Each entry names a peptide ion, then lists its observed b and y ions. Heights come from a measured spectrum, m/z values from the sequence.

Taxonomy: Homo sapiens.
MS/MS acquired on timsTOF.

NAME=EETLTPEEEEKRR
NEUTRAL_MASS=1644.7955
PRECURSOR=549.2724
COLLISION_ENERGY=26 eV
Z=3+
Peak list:
259.092 ... 5 (b2+)
360.140 ... 8 (b3+)
423.725 ... 6 (y6++)
473.224 ... 7 (b4+)
488.246 ... 7 (y7++)
536.773 ... 100 (y8++)
574.272 ... 6 (b5+)
587.297 ... 76 (y9++)
588.358 ... 3 (y4+)
643.839 ... 12 (y10++)
694.362 ... 31 (y11++)
717.400 ... 4 (y5+)
758.884 ... 6 (y12++)
846.443 ... 4 (y6+)
975.485 ... 3 (y7+)
1072.538 ... 4 (y8+)

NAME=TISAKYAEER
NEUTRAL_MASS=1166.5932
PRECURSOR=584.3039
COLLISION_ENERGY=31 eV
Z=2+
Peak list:
304.162 ... 56 (y2+)
504.241 ... 62 (y4+)
664.366 ... 34 (b6+)
667.305 ... 100 (y5+)
795.400 ... 47 (y6+)
864.446 ... 45 (b8+)
866.437 ... 42 (y7+)
953.469 ... 69 (y8+)

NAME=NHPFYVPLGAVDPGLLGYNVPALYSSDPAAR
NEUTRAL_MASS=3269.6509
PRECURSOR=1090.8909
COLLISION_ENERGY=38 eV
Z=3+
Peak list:
414.246 ... 56 (y4+)
428.211 ... 100 (b7++)
574.291 ... 64 (y11++)
703.337 ... 46 (y7+)
758.362 ... 21 (b6+)
789.409 ... 35 (b15++)
847.431 ... 40 (y16++)
866.400 ... 50 (y8+)
874.462 ... 35 (b17++)
968.499 ... 40 (b8+)
981.010 ... 65 (y19++)
1062.549 ... 56 (b20++)
1147.574 ... 76 (y11+)
1203.136 ... 42 (b23++)
1257.155 ... 56 (y25++)
1284.668 ... 65 (b24++)
1360.686 ... 23 (y13+)
1578.811 ... 8 (y30++)
1580.770 ... 7 (y15+)

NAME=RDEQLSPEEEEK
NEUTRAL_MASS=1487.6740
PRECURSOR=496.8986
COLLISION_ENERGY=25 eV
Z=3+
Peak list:
365.180 ... 48 (b6++)
380.672 ... 80 (y6++)
401.178 ... 44 (b3+)
424.188 ... 69 (y7++)
529.237 ... 100 (b4+)
534.241 ... 40 (y4+)
642.321 ... 51 (b5+)
663.283 ... 31 (y5+)
729.353 ... 64 (b6+)
760.336 ... 89 (y6+)
847.368 ... 54 (y7+)
955.448 ... 24 (b8+)

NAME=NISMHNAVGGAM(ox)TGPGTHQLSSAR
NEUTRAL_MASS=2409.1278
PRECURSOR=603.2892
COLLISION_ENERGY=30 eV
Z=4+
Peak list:
420.220 ... 47 (y4+)
446.207 ... 62 (b4+)
533.304 ... 71 (y5+)
555.786 ... 100 (y11++)
583.266 ... 47 (b5+)
606.310 ... 55 (y12++)
661.363 ... 54 (y6+)
697.309 ... 36 (b6+)
768.346 ... 44 (b7+)
772.368 ... 69 (y16++)
798.422 ... 56 (y7+)
899.469 ... 61 (y8+)
956.491 ... 37 (y9+)
1053.544 ... 60 (y10+)
1110.565 ... 50 (y11+)
1211.613 ... 79 (y12+)

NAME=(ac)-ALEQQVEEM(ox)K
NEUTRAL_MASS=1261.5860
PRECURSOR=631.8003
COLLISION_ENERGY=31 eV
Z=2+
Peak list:
294.148 ... 75 (y2+)
356.182 ... 76 (b3+)
423.191 ... 94 (y3+)
484.240 ... 83 (b4+)
552.233 ... 20 (y4+)
612.299 ... 46 (b5+)
651.302 ... 58 (y5+)
711.367 ... 100 (b6+)
779.360 ... 98 (y6+)
840.410 ... 45 (b7+)
907.419 ... 53 (y7+)
1036.462 ... 61 (y8+)

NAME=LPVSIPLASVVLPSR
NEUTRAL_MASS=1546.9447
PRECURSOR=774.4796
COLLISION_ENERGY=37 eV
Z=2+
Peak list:
310.213 ... 22 (b3+)
359.204 ... 19 (y3+)
397.245 ... 32 (b4+)
472.288 ... 15 (y4+)
510.329 ... 35 (b5+)
571.356 ... 15 (y5+)
607.381 ... 12 (b6+)
670.425 ... 8 (y6+)
720.465 ... 6 (b7+)
757.457 ... 15 (y7+)
791.503 ... 22 (b8+)
828.494 ... 13 (y8+)
941.578 ... 17 (y9+)
1038.631 ... 100 (y10+)
1076.671 ... 8 (b11+)
1151.715 ... 11 (y11+)
1189.755 ... 16 (b12+)
1238.747 ... 3 (y12+)
1337.815 ... 5 (y13+)

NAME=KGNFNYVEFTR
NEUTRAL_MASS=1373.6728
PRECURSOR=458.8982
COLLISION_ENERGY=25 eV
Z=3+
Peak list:
362.674 ... 27 (b6++)
412.208 ... 26 (b7++)
423.235 ... 22 (y3+)
447.235 ... 49 (b4+)
552.278 ... 100 (y4+)
561.278 ... 42 (b5+)
651.346 ... 25 (y5+)
724.341 ... 35 (b6+)
814.409 ... 36 (y6+)
823.410 ... 42 (b7+)
928.452 ... 24 (y7+)
952.452 ... 23 (b8+)

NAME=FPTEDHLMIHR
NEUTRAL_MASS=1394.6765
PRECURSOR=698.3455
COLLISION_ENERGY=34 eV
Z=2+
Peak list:
346.176 ... 59 (b3+)
425.262 ... 100 (y3+)
475.219 ... 39 (b4+)
556.302 ... 93 (y4+)
590.246 ... 77 (b5+)
669.386 ... 52 (y5+)
727.305 ... 58 (b6+)
806.445 ... 85 (y6+)
840.389 ... 38 (b7+)
921.472 ... 70 (y7+)
1050.515 ... 67 (y8+)
1151.563 ... 51 (y9+)
1221.572 ... 33 (b10+)

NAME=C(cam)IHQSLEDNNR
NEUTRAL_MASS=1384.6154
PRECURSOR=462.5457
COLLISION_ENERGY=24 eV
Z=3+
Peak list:
370.181 ... 19 (b6++)
403.205 ... 26 (y3+)
411.181 ... 27 (b3+)
488.228 ... 17 (y8++)
492.216 ... 30 (b8++)
518.232 ... 45 (y4+)
539.240 ... 19 (b4+)
556.758 ... 16 (y9++)
613.300 ... 21 (y10++)
626.271 ... 30 (b5+)
647.274 ... 100 (y5+)
739.356 ... 21 (b6+)
760.358 ... 13 (y6+)
868.398 ... 10 (b7+)
975.449 ... 9 (y8+)

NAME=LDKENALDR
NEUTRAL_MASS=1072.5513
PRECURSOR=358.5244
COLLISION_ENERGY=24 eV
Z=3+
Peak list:
290.146 ... 43 (y2+)
403.230 ... 87 (y3+)
423.227 ... 62 (y7++)
474.267 ... 60 (y4+)
480.741 ... 42 (y8++)
486.256 ... 32 (b4+)
588.310 ... 95 (y5+)
600.299 ... 29 (b5+)
671.336 ... 11 (b6+)
717.353 ... 100 (y6+)